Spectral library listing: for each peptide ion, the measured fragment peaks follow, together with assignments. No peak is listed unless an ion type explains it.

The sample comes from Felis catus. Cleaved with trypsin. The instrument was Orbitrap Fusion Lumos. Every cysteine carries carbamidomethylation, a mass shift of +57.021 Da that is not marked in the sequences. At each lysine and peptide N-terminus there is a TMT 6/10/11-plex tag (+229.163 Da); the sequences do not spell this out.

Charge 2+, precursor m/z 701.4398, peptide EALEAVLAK
230.170 / 100 (cleaved tag)
331.217 / 11 (a1)
359.214 / 26 (b1)
376.276 / 39 (y1)
430.249 / 18 (b2)
430.281 / 9 (y6 2+)
447.314 / 24 (y2)
543.332 / 13 (b3)
560.399 / 20 (y3)
659.468 / 10 (y4)
672.375 / 26 (b4)
730.506 / 16 (y5)
743.413 / 31 (b5)
842.482 / 36 (b6)
859.543 / 17 (y6)
955.561 / 18 (b7)
972.631 / 10 (y7)
1026.604 / 12 (b8)
1043.662 / 12 (y8)
Confidence: confident

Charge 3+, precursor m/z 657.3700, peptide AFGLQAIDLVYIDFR
101.071 / 16 (immonium Q)
120.081 / 56 (immonium F)
136.076 / 37 (immonium Y)
201.123 / 16 (ID-CO internal)
229.118 / 21 (ID internal)
230.170 / 74 (cleaved tag)
301.207 / 18 (b1)
322.188 / 100 (y2)
505.298 / 72 (b3)
590.388 / 19 (a4)
618.382 / 87 (b4)
713.362 / 56 (y5)
746.440 / 57 (b5)
812.431 / 48 (y6)
817.478 / 86 (b6)
1040.540 / 49 (y8)
1045.585 / 33 (b8)
Confidence: confident

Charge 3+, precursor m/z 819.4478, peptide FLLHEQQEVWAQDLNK
110.071 / 41 (immonium H)
120.081 / 39 (immonium F)
159.091 / 18 (immonium W)
230.170 / 100 (cleaved tag)
376.276 / 80 (y1)
490.319 / 34 (b2)
499.287 / 70 (b6 2+)
563.316 / 17 (b7 2+)
603.406 / 38 (b3)
627.836 / 44 (b8 2+)
718.433 / 29 (y4)
740.464 / 23 (b4)
846.485 / 26 (y5)
869.504 / 19 (b5)
917.525 / 32 (y6)
1103.609 / 20 (y7)
Confidence: confident

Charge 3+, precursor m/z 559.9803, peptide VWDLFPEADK
120.081 / 56 (immonium F)
159.091 / 7 (immonium W)
199.107 / 17 (PE-CO internal)
227.102 / 17 (PE internal)
230.170 / 40 (cleaved tag)
301.244 / 9 (a1)
329.238 / 14 (b1)
376.276 / 72 (y1)
394.721 / 21 (y5 2+)
491.303 / 17 (y2)
562.339 / 49 (y3)
630.344 / 100 (b3)
691.384 / 31 (y4)
743.429 / 67 (b4)
788.435 / 38 (y5)
862.501 / 11 (a5)
890.497 / 32 (b5)
Confidence: confident